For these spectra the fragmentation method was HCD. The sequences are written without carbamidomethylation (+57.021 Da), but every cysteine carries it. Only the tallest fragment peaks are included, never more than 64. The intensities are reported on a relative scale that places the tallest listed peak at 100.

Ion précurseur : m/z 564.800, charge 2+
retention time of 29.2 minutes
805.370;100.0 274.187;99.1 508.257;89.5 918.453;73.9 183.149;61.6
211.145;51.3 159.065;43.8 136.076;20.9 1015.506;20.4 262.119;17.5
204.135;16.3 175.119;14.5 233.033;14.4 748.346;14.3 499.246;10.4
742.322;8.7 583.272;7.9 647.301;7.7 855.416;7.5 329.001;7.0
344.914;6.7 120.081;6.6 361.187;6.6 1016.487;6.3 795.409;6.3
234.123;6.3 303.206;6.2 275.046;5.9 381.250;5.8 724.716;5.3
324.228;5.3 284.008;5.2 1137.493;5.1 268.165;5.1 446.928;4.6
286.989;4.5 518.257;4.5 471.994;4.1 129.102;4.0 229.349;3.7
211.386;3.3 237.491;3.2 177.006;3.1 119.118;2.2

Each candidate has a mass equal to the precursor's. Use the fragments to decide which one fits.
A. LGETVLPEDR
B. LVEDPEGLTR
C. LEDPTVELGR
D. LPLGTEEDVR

D (LPLGTEEDVR). b and y ions matched: 3 for A, 3 for B, 3 for C and 13 for D.

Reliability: almost certain, 99%
What each peak is: 175.119 -> y1; 274.187 -> y2; 518.257 -> y4; 647.301 -> y5; 748.346 -> y6; 805.370 -> y7; 918.453 -> y8; 1015.506 -> y9; 508.257 -> y9++; 211.145 -> b2; 324.228 -> b3; 381.250 -> b4; 855.416 -> b8; 183.149 -> a2; 268.165 -> int(PLG)